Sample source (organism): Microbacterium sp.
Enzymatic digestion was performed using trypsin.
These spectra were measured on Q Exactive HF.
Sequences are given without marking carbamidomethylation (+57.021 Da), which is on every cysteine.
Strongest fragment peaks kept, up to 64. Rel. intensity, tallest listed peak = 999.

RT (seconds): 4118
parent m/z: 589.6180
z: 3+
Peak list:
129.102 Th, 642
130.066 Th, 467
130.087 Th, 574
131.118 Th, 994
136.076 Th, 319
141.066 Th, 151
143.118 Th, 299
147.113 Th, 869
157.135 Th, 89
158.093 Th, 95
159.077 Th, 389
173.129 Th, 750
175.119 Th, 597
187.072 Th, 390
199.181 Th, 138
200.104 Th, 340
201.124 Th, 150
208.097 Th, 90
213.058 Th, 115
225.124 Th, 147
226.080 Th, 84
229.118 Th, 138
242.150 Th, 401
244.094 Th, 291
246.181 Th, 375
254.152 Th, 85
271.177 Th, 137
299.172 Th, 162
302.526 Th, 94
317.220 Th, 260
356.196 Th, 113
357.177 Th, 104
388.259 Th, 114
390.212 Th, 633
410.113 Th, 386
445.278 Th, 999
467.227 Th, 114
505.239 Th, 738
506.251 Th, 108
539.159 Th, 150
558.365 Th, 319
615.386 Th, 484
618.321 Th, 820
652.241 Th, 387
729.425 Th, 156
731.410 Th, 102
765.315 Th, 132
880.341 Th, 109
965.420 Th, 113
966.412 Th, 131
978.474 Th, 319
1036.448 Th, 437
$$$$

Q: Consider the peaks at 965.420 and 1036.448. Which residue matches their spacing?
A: The peaks are 71.028 apart, matching alanine (A) with residue mass 71.037.

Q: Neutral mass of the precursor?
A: 1765.832 Da, calculated as (m/z − 1.00728) × 3.

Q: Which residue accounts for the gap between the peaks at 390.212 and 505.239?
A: Gap of 115.027 observed, consistent with residue mass 115.027 for aspartate (D).

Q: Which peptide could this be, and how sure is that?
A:
1. ADYDRWSAALLDSQR - 99%

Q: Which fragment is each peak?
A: y1+ at 175.119; y3+ at 390.212; y4+ at 505.239; y5+ at 618.321; y6+ at 731.410; b2+ at 187.072; b8+ at 965.420; b9+ at 1036.448; y1-NH3+ at 158.093; a2+ at 159.077; immonium Y at 136.076

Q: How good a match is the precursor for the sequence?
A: The calculated m/z comes out at 589.6201, for an error of -3.5 ppm.

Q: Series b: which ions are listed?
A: b2, b8 and b9.

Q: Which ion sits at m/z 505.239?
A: Identity of m/z 505.239: y4+ - the last 4 residues (DSQR), charge 1+.

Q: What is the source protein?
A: Pyridoxal-dependent decarboxylase (NMQ05_15225, A0ACD4B4G8, Microbacterium maritypicum), residues 407 to 421 (shared; other genes: 2).